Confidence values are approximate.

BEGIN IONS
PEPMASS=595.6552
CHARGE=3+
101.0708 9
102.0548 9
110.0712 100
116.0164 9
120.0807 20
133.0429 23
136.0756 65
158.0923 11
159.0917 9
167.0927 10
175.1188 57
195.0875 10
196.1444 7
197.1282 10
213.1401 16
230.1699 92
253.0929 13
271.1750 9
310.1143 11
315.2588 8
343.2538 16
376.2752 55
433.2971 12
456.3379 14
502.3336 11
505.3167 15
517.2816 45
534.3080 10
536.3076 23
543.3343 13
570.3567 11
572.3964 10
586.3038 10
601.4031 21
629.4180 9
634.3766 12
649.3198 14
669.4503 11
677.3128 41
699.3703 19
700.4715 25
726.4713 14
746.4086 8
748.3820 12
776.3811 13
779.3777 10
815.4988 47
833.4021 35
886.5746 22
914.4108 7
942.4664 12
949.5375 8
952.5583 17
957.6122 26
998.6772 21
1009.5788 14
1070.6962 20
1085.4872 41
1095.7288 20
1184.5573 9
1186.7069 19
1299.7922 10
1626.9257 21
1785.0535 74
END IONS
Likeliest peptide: (tmt)-ATDC(cam)VGHDVVTLLR (prob. 99%)
PTMs: a TMT 6/10/11-plex tag on the N-terminus and carbamidomethylation on C4
Chemical formula: C73[13C]4H130N21[15N]O24S
Monoisotopic mass: 1783.9454 Da
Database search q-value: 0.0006
Observed mass: 1783.944 Da
Stretches of unproven order: A1-D3, T11-L13
Peak annotations:
* 175.1188 = y1
* 502.3336 = y4
* 601.4031 = y5
* 700.4715 = y6
* 815.4988 = y7
* 952.5583 = y8
* 1009.5788 = y9
* 517.2816 = b3
* 677.3128 = b4
* 776.3811 = b5
* 833.4021 = b6
* 1085.4872 = b8
* 1184.5573 = b9
* 158.0923 = y1-NH3
* 271.1750 = y2-NH3
* 649.3198 = a4
* 748.3820 = a5
* 310.1143 = int GHD
* 110.0712 = Imm-H
* 133.0429 = Imm-C(cam)
* 230.1699 = tag ion

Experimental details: The sample was prepared from Homo sapiens. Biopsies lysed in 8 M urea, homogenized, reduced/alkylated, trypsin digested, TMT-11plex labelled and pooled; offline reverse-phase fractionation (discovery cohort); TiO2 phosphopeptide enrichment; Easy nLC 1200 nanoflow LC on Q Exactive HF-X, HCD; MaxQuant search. Sample details: material: esophageal biopsy; multiplexed: Barrett's esophagus, paired adjacent normal and non-Barrett's control biopsies. Proteolysis was carried out with trypsin. Spectra were acquired on Q Exactive HF-X. Fragment peaks have been charge-reduced to 1+ wherever their charge could be determined.